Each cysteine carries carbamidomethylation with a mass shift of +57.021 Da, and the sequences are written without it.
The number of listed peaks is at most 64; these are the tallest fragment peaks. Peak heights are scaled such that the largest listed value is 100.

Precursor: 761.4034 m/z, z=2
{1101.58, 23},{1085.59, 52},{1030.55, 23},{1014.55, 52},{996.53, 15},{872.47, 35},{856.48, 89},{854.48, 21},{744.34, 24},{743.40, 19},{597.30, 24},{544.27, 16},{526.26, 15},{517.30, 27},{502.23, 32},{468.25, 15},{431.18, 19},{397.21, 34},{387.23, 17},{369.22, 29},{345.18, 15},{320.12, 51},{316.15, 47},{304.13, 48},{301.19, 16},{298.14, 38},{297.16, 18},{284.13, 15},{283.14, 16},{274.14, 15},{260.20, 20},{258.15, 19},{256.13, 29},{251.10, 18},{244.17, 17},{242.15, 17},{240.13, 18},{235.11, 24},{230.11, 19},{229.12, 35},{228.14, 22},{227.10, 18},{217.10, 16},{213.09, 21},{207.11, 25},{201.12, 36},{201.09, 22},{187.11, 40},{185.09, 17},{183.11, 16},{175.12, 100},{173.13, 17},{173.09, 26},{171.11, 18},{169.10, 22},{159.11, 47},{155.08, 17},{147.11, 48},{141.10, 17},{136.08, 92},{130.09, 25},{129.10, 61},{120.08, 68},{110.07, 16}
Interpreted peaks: none made
ID: no reliable match

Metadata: Organism: Homo sapiens. Sample conditions: strain: BT-549; material: cells; genotype: Flag-STING expression; treatment: anti-Flag immunoprecipitation. Enzyme: trypsin. The instrument in this experiment was LTQ Orbitrap Elite; ions were fragmented by HCD.